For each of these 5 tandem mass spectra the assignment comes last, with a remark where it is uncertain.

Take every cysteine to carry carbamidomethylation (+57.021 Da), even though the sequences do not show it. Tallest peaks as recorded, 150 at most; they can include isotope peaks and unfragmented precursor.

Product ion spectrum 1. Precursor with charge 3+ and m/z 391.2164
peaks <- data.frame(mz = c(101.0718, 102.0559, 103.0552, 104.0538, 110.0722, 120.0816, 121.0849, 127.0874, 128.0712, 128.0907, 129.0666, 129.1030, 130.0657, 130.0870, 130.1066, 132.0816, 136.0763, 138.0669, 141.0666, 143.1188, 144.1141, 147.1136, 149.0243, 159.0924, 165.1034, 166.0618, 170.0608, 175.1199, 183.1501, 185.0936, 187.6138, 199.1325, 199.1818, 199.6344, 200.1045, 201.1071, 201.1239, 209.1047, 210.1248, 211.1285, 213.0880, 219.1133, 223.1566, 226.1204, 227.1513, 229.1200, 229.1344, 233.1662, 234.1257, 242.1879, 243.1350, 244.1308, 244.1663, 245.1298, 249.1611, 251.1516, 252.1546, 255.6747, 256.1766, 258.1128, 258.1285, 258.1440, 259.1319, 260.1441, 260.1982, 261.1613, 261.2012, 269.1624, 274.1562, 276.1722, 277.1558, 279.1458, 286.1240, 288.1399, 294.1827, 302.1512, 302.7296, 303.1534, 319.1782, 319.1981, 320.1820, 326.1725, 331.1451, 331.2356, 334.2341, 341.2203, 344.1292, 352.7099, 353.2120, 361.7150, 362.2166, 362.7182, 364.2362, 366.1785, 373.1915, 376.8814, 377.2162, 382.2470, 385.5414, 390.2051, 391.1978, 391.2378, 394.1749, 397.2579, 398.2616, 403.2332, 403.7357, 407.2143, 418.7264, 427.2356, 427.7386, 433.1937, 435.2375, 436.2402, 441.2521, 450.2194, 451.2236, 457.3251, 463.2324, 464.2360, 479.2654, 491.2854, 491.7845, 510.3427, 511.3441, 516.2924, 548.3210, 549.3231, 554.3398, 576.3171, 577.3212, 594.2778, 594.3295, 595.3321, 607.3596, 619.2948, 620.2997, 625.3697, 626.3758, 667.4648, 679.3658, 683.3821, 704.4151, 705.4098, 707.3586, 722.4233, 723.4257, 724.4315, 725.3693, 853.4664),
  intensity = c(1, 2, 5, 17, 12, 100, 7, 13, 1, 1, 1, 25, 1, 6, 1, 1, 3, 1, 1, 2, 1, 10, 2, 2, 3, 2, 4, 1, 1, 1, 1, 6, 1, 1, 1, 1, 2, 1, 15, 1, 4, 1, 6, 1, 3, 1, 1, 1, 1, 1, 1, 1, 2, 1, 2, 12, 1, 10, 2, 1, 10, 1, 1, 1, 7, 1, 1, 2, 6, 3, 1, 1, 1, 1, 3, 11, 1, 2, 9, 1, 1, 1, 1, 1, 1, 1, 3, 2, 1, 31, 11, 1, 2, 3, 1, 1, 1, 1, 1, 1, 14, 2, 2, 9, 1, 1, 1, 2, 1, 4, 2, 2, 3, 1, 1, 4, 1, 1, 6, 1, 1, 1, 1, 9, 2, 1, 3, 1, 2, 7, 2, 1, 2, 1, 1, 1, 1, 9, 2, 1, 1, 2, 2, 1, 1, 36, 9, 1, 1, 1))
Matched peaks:
mz,ion
147.1136,y1 +K
260.1982,y2 +L
397.2579,y3 +H
199.1325,y3 2+
510.3427,y4 +L
255.6747,y4 2+
625.3697,y5 +D
722.4233,y6 +P
361.7150,y6 2+
853.4664,y7 +M
427.2356,y7 2+
491.2854,y8 2+ +K
319.1782,b2 +[Carbamyl]-FK
450.2194,b3 +M
129.1030,y1-H2O
130.0870,y1-NH3
242.1879,y2-H2O
607.3596,y5-H2O
704.4151,y6-H2O
352.7099,y6-H2O 2+
418.7264,y7-NH3 2+
302.1512,b2-NH3
433.1937,b3-NH3
385.5414,precursor-NH3 3+
185.0936,internal PD-CO
201.1239,internal DL-CO
213.0880,internal PD
223.1566,internal LH-CO
229.1200,internal DL
251.1516,internal LH
260.1441,internal KM
326.1725,internal PDL
344.1292,internal MPD
364.2362,internal LHL
366.1785,internal DLH
463.2324,internal PDLH
479.2654,internal DLHL
576.3171,internal PDLHL
104.0538,imm(M)
110.0722,imm(H)
120.0816,imm(F)
121.0849,imm(F) M+1
130.1066,y1-H2O M+1
199.6344,y3 2+ M+1
252.1546,internal LH M+1
256.1766,y4 2+ M+1
261.2012,y2 M+1
303.1534,b2-NH3 M+1
320.1820,b2 M+1
353.2120,y6-H2O 2+ M+1
362.2166,y6 2+ M+1
362.7182,y6 2+ M+2
398.2616,y3 M+1
427.7386,y7 2+ M+1
451.2236,b3 M+1
464.2360,internal PDLH M+1
491.7845,y8 2+ M+1
511.3441,y4 M+1
577.3212,internal PDLHL M+1
626.3758,y5 M+1
723.4257,y6 M+1
724.4315,y6 M+2
Assignment: [Carbamyl]-FKMPDLHLK
Posterior probability: 99%
Modifications: carbamylation on the N-terminus; Elemental formula: C54H86N14O13S; Cleavages seen: 8 of 8; Neutral mass: 1170.627 Da

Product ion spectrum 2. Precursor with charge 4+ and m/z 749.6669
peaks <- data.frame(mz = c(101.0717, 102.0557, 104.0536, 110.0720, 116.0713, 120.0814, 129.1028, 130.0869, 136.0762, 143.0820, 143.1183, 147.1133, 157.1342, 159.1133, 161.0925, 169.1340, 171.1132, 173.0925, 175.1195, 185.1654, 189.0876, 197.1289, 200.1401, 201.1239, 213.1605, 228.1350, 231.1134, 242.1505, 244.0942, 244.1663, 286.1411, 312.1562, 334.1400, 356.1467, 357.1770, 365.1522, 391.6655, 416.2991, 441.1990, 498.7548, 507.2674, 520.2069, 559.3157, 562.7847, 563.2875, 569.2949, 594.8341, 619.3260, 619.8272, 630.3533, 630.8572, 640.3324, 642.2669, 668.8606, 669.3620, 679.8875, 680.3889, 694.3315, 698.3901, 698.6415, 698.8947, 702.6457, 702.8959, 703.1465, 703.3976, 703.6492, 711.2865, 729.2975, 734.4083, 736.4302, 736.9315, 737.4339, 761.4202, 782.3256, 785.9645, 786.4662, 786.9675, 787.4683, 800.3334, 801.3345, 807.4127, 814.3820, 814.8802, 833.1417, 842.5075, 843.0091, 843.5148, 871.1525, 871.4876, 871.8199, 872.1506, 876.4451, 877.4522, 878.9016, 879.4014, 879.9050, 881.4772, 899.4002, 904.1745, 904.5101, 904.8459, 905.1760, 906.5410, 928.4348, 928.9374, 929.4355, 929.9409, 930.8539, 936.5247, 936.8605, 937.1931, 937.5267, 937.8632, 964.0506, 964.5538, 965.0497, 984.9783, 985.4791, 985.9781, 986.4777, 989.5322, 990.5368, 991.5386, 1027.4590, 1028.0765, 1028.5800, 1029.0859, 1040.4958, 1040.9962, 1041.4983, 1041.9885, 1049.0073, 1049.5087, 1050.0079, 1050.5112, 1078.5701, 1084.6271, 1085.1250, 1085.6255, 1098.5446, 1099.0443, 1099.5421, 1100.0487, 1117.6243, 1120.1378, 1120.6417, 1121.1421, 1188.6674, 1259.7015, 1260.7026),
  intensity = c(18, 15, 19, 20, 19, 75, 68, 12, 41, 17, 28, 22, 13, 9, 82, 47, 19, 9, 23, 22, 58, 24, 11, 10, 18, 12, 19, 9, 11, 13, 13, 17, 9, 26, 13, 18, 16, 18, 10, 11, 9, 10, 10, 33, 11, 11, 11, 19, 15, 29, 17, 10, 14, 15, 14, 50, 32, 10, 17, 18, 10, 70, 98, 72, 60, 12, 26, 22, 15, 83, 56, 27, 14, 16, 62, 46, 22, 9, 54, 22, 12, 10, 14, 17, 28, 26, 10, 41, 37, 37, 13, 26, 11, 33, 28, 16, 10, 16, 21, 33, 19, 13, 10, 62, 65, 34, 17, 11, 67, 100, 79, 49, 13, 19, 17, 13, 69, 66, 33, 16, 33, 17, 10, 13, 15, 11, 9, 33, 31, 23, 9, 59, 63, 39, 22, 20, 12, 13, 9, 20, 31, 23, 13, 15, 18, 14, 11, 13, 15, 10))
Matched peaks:
mz,ion
175.1195,y1 +R
416.2991,y3 +KL
761.4202,y6 +TED
876.4451,y7 +D
989.5322,y8 +L
1117.6243,y9 +K
559.3157,y9 2+
1188.6674,y10 +A
594.8341,y10 2+
1259.7015,y11 +A
630.3533,y11 2+
679.8875,y12 2+ +V
736.4302,y13 2+ +L
785.9645,y14 2+ +V
842.5075,y15 2+ +L
906.5410,y16 2+ +Q
964.0506,y17 2+ +D
1028.0765,y18 2+ +Q
1084.6271,y19 2+ +L
1120.1378,y20 2+ +A
871.1525,y23 3+ +DEK
904.1745,y24 3+ +V
936.5247,y25 3+ +P
702.6457,y25 4+
189.0876,b2 +TS
286.1411,b3 +P
200.1401,y3-NH3 2+
161.0925,a2
242.1505,internal VAA
312.1562,internal PVD
441.1990,internal PVDE
569.2949,internal PVDEK
640.3324,internal PVDEKA
101.0717,imm(Q)
102.0557,imm(E)
630.8572,y11 2+ M+1
680.3889,y12 2+ M+1
702.8959,y25 4+ M+1
703.1465,y25 4+ M+2
703.3976,y25 4+ M+3
736.9315,y13 2+ M+1
737.4339,y13 2+ M+2
786.4662,y14 2+ M+1
786.9675,y14 2+ M+2
787.4683,y14 2+ M+3
843.0091,y15 2+ M+1
843.5148,y15 2+ M+2
871.4876,y23 3+ M+1
871.8199,y23 3+ M+2
872.1506,y23 3+ M+3
877.4522,y7 M+1
904.5101,y24 3+ M+1
904.8459,y24 3+ M+2
905.1760,y24 3+ M+3
936.8605,y25 3+ M+1
937.1931,y25 3+ M+2
937.5267,y25 3+ M+3
964.5538,y17 2+ M+1
965.0497,y17 2+ M+2
990.5368,y8 M+1
1028.5800,y18 2+ M+1
1029.0859,y18 2+ M+2
1085.1250,y19 2+ M+1
1085.6255,y19 2+ M+2
1120.6417,y20 2+ M+1
1121.1421,y20 2+ M+2
1260.7026,y11 M+1
Assignment: TSPVDEKALQDQLVLVAAKLDTEDKLR
Posterior probability: 99%
Modifications: none; Elemental formula: C130H223N35O45; Cleavages seen: 20 of 26; Neutral mass: 2994.638 Da
Probably co-isolated: VADALTNAVAHVDDMPNALSALSDLHAHK (4+, m/z 749.88): y1 147.1133, b2 171.1132, b4 357.1770, y7 807.4127, y9 991.5386, y10 1078.5701

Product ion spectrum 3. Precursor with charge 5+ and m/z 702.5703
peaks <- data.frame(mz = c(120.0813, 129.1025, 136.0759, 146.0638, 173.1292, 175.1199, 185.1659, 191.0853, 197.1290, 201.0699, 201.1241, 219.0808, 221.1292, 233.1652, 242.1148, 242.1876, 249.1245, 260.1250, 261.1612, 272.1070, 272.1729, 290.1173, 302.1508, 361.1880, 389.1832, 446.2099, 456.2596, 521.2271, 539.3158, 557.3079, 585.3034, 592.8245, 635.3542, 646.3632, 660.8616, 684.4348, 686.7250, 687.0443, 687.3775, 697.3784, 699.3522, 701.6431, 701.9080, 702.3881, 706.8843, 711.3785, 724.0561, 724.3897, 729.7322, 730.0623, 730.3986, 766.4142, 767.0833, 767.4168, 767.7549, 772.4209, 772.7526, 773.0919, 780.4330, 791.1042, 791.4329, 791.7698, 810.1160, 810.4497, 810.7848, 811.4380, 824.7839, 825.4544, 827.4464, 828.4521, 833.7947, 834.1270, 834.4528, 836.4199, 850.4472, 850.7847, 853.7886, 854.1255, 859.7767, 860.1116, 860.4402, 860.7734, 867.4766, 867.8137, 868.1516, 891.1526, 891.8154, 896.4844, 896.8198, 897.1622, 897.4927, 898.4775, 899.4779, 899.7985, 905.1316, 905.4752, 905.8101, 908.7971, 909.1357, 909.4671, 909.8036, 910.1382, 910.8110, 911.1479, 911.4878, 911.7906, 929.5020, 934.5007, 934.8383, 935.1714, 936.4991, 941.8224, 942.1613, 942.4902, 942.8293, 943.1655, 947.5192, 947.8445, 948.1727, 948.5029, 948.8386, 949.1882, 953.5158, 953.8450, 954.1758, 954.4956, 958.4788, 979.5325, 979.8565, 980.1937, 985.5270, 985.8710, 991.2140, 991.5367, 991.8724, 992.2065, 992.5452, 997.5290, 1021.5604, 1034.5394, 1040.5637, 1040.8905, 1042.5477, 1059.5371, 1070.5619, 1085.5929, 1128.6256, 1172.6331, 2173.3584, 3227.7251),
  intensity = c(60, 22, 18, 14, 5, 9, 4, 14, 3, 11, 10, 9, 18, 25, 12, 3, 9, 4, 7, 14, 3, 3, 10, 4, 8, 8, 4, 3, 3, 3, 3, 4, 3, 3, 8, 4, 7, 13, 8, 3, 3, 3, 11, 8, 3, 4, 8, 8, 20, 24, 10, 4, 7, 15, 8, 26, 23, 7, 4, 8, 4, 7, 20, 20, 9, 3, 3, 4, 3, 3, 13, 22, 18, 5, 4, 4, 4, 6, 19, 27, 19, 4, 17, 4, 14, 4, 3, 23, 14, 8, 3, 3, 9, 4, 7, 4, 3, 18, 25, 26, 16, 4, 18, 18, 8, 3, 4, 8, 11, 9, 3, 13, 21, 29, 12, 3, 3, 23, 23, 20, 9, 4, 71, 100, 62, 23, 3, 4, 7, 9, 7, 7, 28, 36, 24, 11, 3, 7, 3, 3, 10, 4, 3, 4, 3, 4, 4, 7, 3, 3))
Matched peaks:
mz,ion
592.8245,y9 2+
557.3079,y13 3+
686.7250,y16 3+ +LFK
729.7322,y17 3+ +E
772.4209,y18 3+ +Q
810.1160,y19 3+ +I
833.7947,y20 3+ +A
867.4766,y21 3+ +T
896.4844,y22 3+ +S
934.5007,y23 3+ +N
953.5158,y24 3+ +G
991.2140,y25 3+ +I
219.0808,b2 +M[Oxidation]A
290.1173,b3 +A
129.1025,y1-H2O
1085.5929,y17-NH3 2+
201.0699,b2-H2O
272.1070,b3-H2O
191.0853,a2
242.1148,internal STA-H2O
260.1250,internal STA
120.0813,imm(F)
730.0623,y17 3+ M+1
730.3986,y17 3+ M+2
772.7526,y18 3+ M+1
773.0919,y18 3+ M+2
810.4497,y19 3+ M+1
810.7848,y19 3+ M+2
834.1270,y20 3+ M+1
867.8137,y21 3+ M+1
896.8198,y22 3+ M+1
897.1622,y22 3+ M+2
897.4927,y22 3+ M+3
934.8383,y23 3+ M+1
935.1714,y23 3+ M+2
953.8450,y24 3+ M+1
954.1758,y24 3+ M+2
Assignment: M[Oxidation]AATFIGNSTAIQELFKRISEQFTAMFRRK
Posterior probability: 90%
Modifications: oxidation on M1; Elemental formula: C156H250N44O44S2; Cleavages seen: 14 of 29; Neutral mass: 3507.815 Da

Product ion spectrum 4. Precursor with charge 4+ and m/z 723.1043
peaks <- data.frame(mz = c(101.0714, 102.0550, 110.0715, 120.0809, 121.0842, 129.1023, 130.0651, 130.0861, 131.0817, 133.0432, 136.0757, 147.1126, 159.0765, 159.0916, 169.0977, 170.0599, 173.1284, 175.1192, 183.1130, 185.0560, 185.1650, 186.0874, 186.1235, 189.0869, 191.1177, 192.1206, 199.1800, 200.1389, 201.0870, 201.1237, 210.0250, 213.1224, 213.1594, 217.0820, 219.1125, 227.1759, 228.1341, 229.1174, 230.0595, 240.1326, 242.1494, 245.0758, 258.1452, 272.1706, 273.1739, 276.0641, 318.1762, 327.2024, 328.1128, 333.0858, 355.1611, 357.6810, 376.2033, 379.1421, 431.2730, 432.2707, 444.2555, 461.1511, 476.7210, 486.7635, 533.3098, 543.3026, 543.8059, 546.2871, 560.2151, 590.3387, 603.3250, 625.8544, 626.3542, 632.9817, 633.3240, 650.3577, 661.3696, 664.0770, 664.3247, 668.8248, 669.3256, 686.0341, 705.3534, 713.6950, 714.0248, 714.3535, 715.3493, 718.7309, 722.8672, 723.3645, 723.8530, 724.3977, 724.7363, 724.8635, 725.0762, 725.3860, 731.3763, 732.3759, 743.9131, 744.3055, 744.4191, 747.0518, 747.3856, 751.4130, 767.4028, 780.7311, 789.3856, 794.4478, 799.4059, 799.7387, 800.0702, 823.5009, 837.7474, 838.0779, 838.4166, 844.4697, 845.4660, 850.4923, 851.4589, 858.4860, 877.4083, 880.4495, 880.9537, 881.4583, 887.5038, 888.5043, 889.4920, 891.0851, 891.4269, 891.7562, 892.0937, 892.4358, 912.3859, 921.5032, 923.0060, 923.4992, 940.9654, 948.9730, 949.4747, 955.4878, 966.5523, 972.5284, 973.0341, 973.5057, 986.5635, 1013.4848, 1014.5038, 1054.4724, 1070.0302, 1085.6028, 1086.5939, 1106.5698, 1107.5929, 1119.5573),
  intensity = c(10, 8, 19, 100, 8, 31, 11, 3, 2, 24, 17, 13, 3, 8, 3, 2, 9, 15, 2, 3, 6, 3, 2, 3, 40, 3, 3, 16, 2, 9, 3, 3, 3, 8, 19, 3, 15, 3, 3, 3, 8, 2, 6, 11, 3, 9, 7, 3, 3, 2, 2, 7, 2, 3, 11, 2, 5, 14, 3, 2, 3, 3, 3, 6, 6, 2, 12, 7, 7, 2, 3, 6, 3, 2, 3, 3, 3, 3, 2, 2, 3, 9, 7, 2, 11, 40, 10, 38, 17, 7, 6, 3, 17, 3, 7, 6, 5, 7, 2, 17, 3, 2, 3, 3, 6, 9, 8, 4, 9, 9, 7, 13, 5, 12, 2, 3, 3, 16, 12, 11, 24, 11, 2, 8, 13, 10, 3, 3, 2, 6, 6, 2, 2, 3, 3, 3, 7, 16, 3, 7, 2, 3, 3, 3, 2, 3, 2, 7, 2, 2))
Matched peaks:
mz,ion
147.1126,y1 +K
431.2730,y3 +QR
546.2871,y4 +D
603.3250,y5 +G
731.3763,y6 +Q
844.4697,y7 +L
972.5284,y8 +Q
486.7635,y8 2+
1085.6028,y9 +I
543.3026,y9 2+
767.4028,y13 2+
880.4495,y15 2+ +PE
948.9730,y16 2+ +H
632.9817,y16 3+
1013.4848,y17 2+ +E
1070.0302,y18 2+ +I
713.6950,y18 3+
1119.5573,y19 2+ +V
799.4059,y21 3+ +GT
837.7474,y22 3+ +N[Deamidated]
891.0851,y23 3+ +C
219.1125,b2 +FA
379.1421,b3 +C
129.1023,y1-H2O
130.0861,y1-NH3
714.3535,y6-NH3
357.6810,y6-NH3 2+
955.4878,y8-NH3
191.1177,a2
131.0817,internal GT-CO
159.0765,internal GT
173.1284,internal TV-CO
183.1130,internal TV-H2O
185.1650,internal VI-CO
186.0874,internal QG
201.1237,internal TV
213.1594,internal VI
229.1174,internal EV
240.1326,internal GTV-H2O
242.1494,internal IQ
258.1452,internal GTV
276.0641,internal CN[Deamidated]
333.0858,internal CN[Deamidated]G
101.0714,imm(Q)
102.0550,imm(E)
110.0715,imm(H)
120.0809,imm(F)
133.0432,imm(C(cam))
136.0757,imm(Y)
121.0842,imm(F) M+1
192.1206,a2 M+1
543.8059,y9 2+ M+1
714.0248,y18 3+ M+1
732.3759,y6 M+1
799.7387,y21 3+ M+1
800.0702,y21 3+ M+2
838.0779,y22 3+ M+1
838.4166,y22 3+ M+2
845.4660,y7 M+1
880.9537,y15 2+ M+1
881.4583,y15 2+ M+2
891.4269,y23 3+ M+1
891.7562,y23 3+ M+2
892.0937,y23 3+ M+3
949.4747,y16 2+ M+1
Assignment: FACN[Deamidated]GTVIEHPEYGEVIQLQGDQRK
Posterior probability: 70%
Not ruled out: FACNGTVIEHPEYGEVIQLQGDQRK with an M+1 precursor 30%
Neutral mass: 2888.388 Da

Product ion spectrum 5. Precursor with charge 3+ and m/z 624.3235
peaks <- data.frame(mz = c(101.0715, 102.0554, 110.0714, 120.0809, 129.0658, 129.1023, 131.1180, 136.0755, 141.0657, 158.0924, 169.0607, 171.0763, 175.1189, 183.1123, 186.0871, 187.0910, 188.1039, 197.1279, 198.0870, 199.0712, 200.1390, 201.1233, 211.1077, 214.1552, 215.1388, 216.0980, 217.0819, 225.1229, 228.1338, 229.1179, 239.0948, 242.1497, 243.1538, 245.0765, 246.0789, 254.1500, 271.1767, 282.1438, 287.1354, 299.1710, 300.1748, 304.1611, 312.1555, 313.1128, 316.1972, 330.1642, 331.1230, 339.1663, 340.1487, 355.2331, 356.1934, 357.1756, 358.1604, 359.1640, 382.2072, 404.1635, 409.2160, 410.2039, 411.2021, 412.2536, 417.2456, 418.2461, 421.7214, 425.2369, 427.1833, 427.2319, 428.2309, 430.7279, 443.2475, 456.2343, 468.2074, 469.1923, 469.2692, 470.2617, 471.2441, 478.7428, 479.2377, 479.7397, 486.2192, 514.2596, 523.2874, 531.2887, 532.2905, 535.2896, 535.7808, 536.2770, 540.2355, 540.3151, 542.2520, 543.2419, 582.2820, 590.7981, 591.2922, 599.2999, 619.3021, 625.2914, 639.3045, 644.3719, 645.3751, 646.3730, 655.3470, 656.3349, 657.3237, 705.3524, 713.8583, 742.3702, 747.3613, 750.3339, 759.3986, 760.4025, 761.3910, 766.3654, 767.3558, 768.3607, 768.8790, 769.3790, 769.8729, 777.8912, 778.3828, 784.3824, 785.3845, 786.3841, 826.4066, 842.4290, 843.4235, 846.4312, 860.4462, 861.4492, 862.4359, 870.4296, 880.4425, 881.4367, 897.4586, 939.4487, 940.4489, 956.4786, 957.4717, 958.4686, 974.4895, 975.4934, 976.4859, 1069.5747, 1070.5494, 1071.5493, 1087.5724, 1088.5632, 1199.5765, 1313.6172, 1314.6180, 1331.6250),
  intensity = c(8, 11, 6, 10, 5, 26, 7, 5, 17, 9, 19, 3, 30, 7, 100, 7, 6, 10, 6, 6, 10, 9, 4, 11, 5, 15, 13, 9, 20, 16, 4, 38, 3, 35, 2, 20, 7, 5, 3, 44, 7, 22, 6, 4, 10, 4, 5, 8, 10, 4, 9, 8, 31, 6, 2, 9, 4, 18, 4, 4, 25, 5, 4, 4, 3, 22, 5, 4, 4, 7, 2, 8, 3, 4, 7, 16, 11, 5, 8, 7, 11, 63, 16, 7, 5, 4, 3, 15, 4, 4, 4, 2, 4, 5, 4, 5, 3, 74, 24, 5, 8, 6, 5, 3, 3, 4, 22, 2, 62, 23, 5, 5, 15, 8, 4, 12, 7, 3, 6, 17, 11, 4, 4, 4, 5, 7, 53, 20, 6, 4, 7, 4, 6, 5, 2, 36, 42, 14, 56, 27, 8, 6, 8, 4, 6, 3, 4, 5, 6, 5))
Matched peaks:
mz,ion
175.1189,y1 +R
304.1611,y2 +E
417.2456,y3 +L
531.2887,y4 +N
644.3719,y5 +L
759.3986,y6 +D
860.4462,y7 +T
430.7279,y7 2+
974.4895,y8 +N
1087.5724,y9 +I
186.0871,b2 +AN
299.1710,b3 +L
427.2319,b4 +Q
540.3151,b5 +I
784.3824,b7 +DQ[Deamidated]
897.4586,b8 +I
287.1354,y2-NH3
514.2596,y4-NH3
742.3702,y6-NH3
842.4290,y7-H2O
421.7214,y7-H2O 2+
956.4786,y8-H2O
957.4717,y8-NH3
478.7428,y8-H2O 2+
479.2377,y8-NH3 2+
1070.5494,y9-NH3
535.2896,y9-H2O 2+
535.7808,y9-NH3 2+
1314.6180,y11-NH3
657.3237,y11-H2O 2+
713.8583,y12-H2O 2+
777.8912,y13-H2O 2+
778.3828,y13-NH3 2+
169.0607,b2-NH3
282.1438,b3-NH3
409.2160,b4-H2O
410.2039,b4-NH3
523.2874,b5-NH3
766.3654,b7-H2O
767.3558,b7-NH3
880.4425,b8-NH3
158.0924,a2
271.1767,a3
188.1039,internal NT-CO
198.0870,internal NT-H2O
199.0712,internal TD-H2O
200.1390,internal NL-CO
201.1233,internal ID-CO
214.1552,internal LQ-CO
216.0980,internal NT
217.0819,internal TD
228.1338,internal NL
229.1179,internal ID
242.1497,internal LQ
245.0765,internal DQ[Deamidated]
312.1555,internal TDL-H2O
313.1128,internal NTD-H2O
330.1642,internal TDL
331.1230,internal NTD
355.2331,internal LQI
356.1934,internal NLQ
357.1756,internal QID
358.1604,internal IDQ[Deamidated]
470.2617,internal LQID
471.2441,internal IDQ[Deamidated]I
486.2192,internal QIDQ[Deamidated]
101.0715,imm(Q)
102.0554,imm(E)
187.0910,b2 M+1
243.1538,internal LQ M+1
246.0789,internal DQ[Deamidated] M+1
300.1748,b3 M+1
359.1640,internal IDQ[Deamidated] M+1
418.2461,y3 M+1
428.2309,b4 M+1
479.7397,y8-NH3 2+ M+1
532.2905,y4 M+1
645.3751,y5 M+1
646.3730,y5 M+2
760.4025,y6 M+1
768.3607,b7-NH3 M+1
785.3845,b7 M+1
786.3841,b7 M+2
861.4492,y7 M+1
958.4686,y8-NH3 M+1
975.4934,y8 M+1
1071.5493,y9-NH3 M+1
Assignment: ANLQIDQ[Deamidated]INTDLNLER
Posterior probability: 99%
Modifications: deamidation on Q7; Elemental formula: C78H131N23O30; Cleavages seen: 13 of 15; Neutral mass: 1869.949 Da

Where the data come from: Sample species: Homo sapiens. Digestion was done with trypsin. Which fragmentation method? HCD.